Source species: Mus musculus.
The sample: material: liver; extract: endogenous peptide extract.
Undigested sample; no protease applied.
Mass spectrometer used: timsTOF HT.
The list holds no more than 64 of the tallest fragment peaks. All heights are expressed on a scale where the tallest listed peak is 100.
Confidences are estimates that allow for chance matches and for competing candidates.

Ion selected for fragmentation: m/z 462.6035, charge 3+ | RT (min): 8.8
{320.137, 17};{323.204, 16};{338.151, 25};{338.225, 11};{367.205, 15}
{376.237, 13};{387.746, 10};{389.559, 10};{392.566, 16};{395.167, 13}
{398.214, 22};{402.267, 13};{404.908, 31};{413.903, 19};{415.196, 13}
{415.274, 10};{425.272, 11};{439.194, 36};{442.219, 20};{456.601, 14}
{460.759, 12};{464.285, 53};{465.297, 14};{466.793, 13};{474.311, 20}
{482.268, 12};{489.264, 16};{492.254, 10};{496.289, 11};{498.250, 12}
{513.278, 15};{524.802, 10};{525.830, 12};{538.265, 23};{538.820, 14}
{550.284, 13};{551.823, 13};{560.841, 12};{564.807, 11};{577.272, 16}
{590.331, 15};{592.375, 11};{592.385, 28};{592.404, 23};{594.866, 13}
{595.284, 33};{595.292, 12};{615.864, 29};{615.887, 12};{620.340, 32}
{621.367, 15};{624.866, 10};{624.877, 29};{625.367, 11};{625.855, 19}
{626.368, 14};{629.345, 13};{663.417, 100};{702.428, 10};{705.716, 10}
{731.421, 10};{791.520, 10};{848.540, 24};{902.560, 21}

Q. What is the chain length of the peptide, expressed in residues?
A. Residue count: 13.

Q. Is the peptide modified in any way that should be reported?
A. Negative.

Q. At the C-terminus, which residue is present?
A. K, lysine.

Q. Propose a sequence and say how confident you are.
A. HEATVGKAKGFLK (0.99)

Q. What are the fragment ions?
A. y6 at 663.417, y4 at 464.285, b4 at 439.194, b6 at 595.284, b12++ at 620.340, y12-H2O++ at 615.864, y5 at 592.385, b3 at 338.151, y8 at 848.540, b5 at 538.265, y9++ at 474.311, b3-H2O at 320.137, b6-H2O at 577.272, prec-H2O+++ at 456.601, y12++ iso1 at 625.367, y12++ at 624.866, y7 at 791.520, y7-NH3++ at 387.746

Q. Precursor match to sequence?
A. The error is +4.3 ppm, given a calculated m/z of 462.6015.

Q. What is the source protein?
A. ATP-citrate synthase (Acly, Q91V92), residues 91 to 103.

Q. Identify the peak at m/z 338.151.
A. The peak at m/z 338.151 belongs to b3, i.e. the first 3 residues (HEA), charge 1+.